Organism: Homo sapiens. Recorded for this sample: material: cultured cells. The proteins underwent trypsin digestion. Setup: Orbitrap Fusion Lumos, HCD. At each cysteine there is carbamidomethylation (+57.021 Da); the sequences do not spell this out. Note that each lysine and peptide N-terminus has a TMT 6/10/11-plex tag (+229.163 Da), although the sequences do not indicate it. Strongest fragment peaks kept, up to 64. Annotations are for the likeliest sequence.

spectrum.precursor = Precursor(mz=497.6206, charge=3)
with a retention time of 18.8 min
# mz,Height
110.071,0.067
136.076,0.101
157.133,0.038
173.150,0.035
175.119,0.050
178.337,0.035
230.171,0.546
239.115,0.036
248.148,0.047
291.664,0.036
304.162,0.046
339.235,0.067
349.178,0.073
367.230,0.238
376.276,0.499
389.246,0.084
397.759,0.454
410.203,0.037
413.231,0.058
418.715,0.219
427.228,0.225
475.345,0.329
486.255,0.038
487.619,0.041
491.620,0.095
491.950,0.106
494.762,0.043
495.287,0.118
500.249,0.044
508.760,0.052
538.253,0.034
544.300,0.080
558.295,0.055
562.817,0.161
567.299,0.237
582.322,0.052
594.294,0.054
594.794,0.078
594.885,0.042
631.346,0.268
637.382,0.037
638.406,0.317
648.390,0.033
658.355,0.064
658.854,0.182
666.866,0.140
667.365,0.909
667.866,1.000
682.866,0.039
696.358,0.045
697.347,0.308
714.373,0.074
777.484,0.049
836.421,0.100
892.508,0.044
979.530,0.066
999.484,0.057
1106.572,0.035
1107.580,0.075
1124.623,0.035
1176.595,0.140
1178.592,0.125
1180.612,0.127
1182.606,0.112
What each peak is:
- immonium H, 110.071
- immonium Y, 136.076
- cleaved tag, 230.171
- b2++, 248.148
- b3++, 291.664
- a1, 339.235
- b4++, 349.178
- b1, 367.230
- y1, 376.276
- y4-NH3++, 389.246
- y4++, 397.759
- b5-NH3++, 418.715
- b5++, 427.228
- y2, 475.345
- prec-H2O+++, 491.620
- prec-NH3+++, 491.950
- b2, 495.287
- b6-NH3++, 500.249
- b6++, 508.760
- b7++, 558.295
- y7++, 562.817
- b3, 582.322
- y3, 638.406
- b4, 697.347
- y4-NH3, 777.484
- b5-NH3, 836.421
- y5-NH3, 892.508
- b6-NH3, 999.484
- y7, 1124.623
Candidate: HQSDRYVK
Match confidence: secure
Alternative assignments: none
Calculated monoisotopic mass: 1489.8407 Da; Error: -0.5 ppm; Matched intensity: 51%; Bond coverage: 7 of 7; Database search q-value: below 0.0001; Protein: Large ribosomal subunit protein eL32 (RPL32, P62910); Position in protein: 23-30; Taxon: Homo sapiens; Precursor neutral mass: 1489.840 Da; Order taken from the database: none